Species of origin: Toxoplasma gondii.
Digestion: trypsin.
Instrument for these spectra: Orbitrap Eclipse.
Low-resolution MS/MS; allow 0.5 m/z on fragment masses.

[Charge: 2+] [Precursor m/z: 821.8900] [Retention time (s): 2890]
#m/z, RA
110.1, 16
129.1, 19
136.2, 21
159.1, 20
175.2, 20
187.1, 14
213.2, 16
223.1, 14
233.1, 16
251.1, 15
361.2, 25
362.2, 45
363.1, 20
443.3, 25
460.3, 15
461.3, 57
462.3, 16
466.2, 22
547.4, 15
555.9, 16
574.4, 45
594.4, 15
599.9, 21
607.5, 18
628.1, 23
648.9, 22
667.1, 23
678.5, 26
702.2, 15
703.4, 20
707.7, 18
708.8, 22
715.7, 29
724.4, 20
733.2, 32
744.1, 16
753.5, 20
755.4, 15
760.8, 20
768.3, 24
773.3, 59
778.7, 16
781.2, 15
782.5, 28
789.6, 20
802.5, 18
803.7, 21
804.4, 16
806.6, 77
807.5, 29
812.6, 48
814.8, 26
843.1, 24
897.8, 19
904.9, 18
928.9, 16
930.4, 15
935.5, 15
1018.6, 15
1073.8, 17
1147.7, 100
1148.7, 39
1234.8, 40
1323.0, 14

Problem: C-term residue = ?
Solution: It is arginine (R).

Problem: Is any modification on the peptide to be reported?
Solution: No modification to report.

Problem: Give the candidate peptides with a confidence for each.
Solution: YSASSPDEGALVYGAR - 99%

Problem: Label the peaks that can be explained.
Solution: 1147.7 [y11], 806.6 [y8], 812.6 [precursor-H2O++], 574.4 [y11++], 1234.8 [y12], 1148.7 [y11 M+1], 807.5 [y8 M+1], 678.5 [y6], 466.2 [y4], 175.2 [y1], 789.6 [y8-NH3], 233.1 [b2-H2O], 251.1 [b2], 547.4 [y5-H2O], 935.5 [y9], 223.1 [a2]

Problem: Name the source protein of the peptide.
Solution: P-type phospholipid transporter (TGME49_247690, A0A125YTQ9), residues 988 to 1003.

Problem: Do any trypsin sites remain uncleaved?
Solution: None present.